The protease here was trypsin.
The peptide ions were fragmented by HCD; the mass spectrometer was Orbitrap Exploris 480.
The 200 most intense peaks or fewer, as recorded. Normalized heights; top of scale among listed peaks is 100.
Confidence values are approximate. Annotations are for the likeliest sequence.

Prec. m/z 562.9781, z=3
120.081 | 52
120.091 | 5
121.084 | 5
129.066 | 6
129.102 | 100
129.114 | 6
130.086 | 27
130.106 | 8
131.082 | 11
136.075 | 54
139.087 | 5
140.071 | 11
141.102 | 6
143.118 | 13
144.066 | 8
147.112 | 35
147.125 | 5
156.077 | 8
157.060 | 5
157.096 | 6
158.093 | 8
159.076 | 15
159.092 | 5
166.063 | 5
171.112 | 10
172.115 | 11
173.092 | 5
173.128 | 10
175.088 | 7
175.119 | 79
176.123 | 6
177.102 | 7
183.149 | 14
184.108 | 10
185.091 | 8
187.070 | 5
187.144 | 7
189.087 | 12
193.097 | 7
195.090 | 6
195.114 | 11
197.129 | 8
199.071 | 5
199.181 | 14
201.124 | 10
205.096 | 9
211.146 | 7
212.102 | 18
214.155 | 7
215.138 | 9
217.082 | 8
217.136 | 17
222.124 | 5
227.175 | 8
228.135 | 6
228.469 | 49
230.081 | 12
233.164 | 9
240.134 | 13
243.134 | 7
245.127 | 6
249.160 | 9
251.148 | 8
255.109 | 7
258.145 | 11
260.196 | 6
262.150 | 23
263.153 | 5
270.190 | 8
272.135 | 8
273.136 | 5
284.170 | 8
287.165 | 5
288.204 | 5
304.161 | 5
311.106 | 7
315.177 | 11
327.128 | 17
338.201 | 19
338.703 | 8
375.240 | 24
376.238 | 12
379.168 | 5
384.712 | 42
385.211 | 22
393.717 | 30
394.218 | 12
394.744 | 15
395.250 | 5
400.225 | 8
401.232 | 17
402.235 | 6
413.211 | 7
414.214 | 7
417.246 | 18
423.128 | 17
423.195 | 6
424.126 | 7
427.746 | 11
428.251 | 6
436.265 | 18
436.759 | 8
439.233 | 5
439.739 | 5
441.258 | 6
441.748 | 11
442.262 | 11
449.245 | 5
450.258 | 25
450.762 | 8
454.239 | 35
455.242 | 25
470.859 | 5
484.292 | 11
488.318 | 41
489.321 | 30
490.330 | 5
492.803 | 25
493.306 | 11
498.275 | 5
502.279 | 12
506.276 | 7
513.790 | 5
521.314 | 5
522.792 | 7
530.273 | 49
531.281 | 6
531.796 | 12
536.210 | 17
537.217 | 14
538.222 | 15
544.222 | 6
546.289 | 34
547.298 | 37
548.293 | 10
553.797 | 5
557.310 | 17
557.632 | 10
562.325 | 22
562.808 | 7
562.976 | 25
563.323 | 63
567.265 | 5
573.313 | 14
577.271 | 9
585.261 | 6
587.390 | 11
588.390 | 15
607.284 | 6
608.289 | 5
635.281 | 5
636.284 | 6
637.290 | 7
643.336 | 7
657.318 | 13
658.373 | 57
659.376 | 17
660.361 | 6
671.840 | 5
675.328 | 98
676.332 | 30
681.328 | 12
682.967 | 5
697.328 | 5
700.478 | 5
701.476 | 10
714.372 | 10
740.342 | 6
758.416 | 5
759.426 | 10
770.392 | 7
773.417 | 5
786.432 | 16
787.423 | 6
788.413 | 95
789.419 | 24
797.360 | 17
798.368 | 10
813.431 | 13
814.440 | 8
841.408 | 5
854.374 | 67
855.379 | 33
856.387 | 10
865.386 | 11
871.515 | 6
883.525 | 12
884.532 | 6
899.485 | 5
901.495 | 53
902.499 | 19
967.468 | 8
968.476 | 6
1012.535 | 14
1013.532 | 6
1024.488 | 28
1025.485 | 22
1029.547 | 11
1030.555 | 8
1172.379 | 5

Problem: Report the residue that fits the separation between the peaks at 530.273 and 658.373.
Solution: With a residue mass of 128.095, lysine (K) matches the gap of 128.100.

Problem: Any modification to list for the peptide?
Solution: No modifications to list.

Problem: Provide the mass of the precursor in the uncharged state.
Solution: With 1.00728 as the proton mass, (m/z − 1.00728) × 3 = 1685.912 Da.

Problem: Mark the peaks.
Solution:
175.12 y1
304.16 y2
417.25 y3
546.29 y4
675.33 y5
788.41 y6
901.50 y7
1029.55 y8
270.19 b2
401.23 b3
201.12 b3^2+
530.27 b4
658.37 b5
786.43 b6
393.72 b6^2+
450.26 b7^2+
158.09 y1-NH3
400.23 y3-NH3
657.32 y5-H2O
770.39 y6-H2O
1012.54 y8-NH3
506.28 y8-H2O^2+
384.71 b6-H2O^2+
441.26 b7-H2O^2+
441.75 b7-NH3^2+
129.11 a1
502.28 a4
557.31 precursor-NH3^3+
562.98 precursor^3+
176.12 y1 13C
385.21 b6-H2O^2+ 13C
394.22 b6^2+ 13C
402.24 b3 13C
450.76 b7^2+ 13C
531.28 b4 13C
659.38 b5 13C
676.33 y5 13C
789.42 y6 13C
902.50 y7 13C
1013.53 y8-NH3 13C
1030.56 y8 13C

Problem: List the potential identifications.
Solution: RIMEKQLLEELER
Estimated confidence: very strong